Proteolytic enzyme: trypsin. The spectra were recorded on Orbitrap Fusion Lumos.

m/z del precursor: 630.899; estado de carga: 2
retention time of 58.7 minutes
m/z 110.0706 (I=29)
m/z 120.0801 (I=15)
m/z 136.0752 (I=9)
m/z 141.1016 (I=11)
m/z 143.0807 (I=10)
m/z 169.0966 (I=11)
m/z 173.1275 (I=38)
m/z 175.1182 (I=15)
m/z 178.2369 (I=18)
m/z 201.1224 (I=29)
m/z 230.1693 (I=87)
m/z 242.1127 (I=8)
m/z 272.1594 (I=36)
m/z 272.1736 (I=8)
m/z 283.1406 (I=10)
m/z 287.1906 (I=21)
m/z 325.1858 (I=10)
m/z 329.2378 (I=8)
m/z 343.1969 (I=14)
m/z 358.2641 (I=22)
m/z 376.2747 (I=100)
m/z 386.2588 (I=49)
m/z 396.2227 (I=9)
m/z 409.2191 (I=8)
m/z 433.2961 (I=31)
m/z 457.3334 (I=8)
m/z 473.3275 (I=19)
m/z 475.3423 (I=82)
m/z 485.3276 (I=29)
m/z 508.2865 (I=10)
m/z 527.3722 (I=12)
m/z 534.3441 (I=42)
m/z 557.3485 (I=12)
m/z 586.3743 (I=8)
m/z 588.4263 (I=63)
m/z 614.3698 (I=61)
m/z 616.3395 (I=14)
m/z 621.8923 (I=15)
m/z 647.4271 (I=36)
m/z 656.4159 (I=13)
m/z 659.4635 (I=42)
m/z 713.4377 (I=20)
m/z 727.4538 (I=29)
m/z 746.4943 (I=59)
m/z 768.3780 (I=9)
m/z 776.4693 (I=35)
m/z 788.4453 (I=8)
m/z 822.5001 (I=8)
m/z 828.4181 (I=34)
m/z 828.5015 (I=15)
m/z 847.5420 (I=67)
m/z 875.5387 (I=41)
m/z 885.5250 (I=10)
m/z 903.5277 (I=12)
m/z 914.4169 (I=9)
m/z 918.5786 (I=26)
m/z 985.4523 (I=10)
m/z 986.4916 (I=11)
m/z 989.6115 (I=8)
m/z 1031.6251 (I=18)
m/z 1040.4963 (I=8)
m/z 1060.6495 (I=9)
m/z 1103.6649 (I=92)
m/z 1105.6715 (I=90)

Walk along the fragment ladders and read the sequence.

The precursor m/z of 630.899 at charge 2+ translates to a neutral mass of 1259.783 Da.

y series from the C-terminal end, starting value H2O + H+ (19.018):
y1 376.2747: +357.2569 = K(+229.16)
y2 433.2961: +57.0214 = G
y3 534.3441: +101.0480 = T
y4 647.4271: +113.0830 = L/I
y5 776.4693: +129.0422 = E
y6 875.5387: +99.0694 = V
The last y ion falls 385.25 short of MH+, which corresponds to a gap that could be R, or G + V, after taking off the terminal +229.16

b series, N-terminal residue first, counted from a proton (1.007):
b1 287.1906: +286.1833 = G with the terminal +229.16
b2 386.2588: +99.0682 = V
b3 485.3276: +99.0688 = V
b4 614.3698: +129.0422 = E
b5 727.4538: +113.0840 = L/I
b6 828.5015: +101.0477 = T
b7 885.5250: +57.0235 = G
From: last b ion; to: whole peptide (MH+ - H2O); difference: 357.26 = K(+229.16)

For the matched peptide, [+229.1629]-GVVEITGK[+229.1629], the calculated mass is 1259.785 Da. The ladders do not distinguish L from I.

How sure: 99%
Fragment matches: 230.1693 cleaved tag; 272.1594 internal ITG; 287.1906 b1; 358.2641 a2; 376.2747 y1; 386.2588 b2; 433.2961 y2; 457.3334 a3; 485.3276 b3; 534.3441 y3; 586.3743 a4; 614.3698 b4; 621.8923 parent-H2O²⁺; 647.4271 y4; 727.4538 b5; 776.4693 y5; 828.5015 b6; 875.5387 y6; 885.5250 b7